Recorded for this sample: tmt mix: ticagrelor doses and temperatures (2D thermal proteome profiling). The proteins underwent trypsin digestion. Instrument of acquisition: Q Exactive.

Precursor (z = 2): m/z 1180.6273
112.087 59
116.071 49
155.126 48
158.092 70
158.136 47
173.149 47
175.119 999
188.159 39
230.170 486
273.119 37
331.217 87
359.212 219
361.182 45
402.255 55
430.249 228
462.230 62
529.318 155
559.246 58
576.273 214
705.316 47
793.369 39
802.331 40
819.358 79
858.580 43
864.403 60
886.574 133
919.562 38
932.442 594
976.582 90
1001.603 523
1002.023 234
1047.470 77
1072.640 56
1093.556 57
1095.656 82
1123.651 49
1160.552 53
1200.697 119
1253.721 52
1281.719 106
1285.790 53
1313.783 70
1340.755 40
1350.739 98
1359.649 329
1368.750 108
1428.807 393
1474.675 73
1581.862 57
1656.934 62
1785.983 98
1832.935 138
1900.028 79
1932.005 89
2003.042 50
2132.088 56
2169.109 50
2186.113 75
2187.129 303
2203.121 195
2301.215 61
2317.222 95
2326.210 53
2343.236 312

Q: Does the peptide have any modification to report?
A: The answer is yes: a TMT 6/10/11-plex tag on the N-terminus and a TMT 6/10/11-plex tag on K4.

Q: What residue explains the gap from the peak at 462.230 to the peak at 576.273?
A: With a residue mass of 114.043, asparagine (N) matches the gap of 114.043.

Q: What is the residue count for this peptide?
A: 17 residues in total.

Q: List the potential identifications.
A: [+229.1629]-EAVK[+229.1629]DAQLDINENTADR (confidence 0.99)

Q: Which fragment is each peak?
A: immonium R-NH3 at 112.087 | y1-NH3 at 158.092 | y1 at 175.119 | intact tag at 230.170 | y2-NH3 at 273.119 | a1 at 331.217 | b1 at 359.212 | y3 at 361.182 | a2 at 402.255 | b2 at 430.249 | y4 at 462.230 | b3 at 529.318 | y5-NH3 at 559.246 | y5 at 576.273 | y6 at 705.316 | y7-NH3 at 802.331 | y7 at 819.358 | a4 at 858.580 | b4 at 886.574 | y8 at 932.442 | b5 at 1001.603 | y9 at 1047.470 | b6 at 1072.640 | y10 at 1160.552 | b7 at 1200.697 | a8 at 1285.790 | b8 at 1313.783 | y12 at 1359.649 | b9 at 1428.807 | y13 at 1474.675 | b16-NH3 at 2169.109 | b16 at 2186.113

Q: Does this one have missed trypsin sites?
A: Number missed: 1, directly after K4.